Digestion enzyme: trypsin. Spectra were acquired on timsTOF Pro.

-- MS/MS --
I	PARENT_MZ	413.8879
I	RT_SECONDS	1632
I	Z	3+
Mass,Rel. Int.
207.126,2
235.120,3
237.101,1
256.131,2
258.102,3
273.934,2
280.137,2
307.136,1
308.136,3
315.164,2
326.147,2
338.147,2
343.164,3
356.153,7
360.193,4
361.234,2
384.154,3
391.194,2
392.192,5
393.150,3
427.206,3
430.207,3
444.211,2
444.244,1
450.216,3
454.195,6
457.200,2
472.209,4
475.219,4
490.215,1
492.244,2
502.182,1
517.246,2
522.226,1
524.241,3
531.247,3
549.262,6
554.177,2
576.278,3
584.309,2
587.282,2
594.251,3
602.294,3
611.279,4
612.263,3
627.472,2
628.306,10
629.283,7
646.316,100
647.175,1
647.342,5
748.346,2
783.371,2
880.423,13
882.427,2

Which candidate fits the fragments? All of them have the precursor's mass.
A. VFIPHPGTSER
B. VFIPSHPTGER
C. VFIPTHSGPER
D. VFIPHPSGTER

Answer A: VFIPHPGTSER.

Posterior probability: 0.99
Peak assignments: y6 = 646.316, y8 = 880.423, y6-H2O = 628.306, y6-NH3 = 629.283, y5 = 549.262, y7++ = 392.192, y4-NH3 = 475.219, int(PGTS) = 343.164, int(PH) = 235.120, y5-H2O = 531.247, int(PH-CO) = 207.126, y3 = 391.194, y4 = 492.244, int(PGT) = 256.131, y7 = 783.371